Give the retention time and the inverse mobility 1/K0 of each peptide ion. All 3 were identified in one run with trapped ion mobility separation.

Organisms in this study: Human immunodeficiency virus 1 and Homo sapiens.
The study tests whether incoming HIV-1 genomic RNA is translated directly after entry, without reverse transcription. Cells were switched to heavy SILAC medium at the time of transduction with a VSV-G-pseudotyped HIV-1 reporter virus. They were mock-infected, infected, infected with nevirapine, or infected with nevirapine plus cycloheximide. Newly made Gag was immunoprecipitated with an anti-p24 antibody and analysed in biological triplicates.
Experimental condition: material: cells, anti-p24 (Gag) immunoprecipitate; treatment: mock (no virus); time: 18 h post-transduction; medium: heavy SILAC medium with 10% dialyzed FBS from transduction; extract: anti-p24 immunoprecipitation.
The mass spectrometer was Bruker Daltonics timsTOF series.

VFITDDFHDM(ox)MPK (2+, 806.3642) RT 22.6 min; 1/K0 = 1.119
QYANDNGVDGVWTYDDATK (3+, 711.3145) RT 22.2 min; 1/K0 = 0.978
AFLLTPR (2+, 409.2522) RT 20.5 min; 1/K0 = 0.798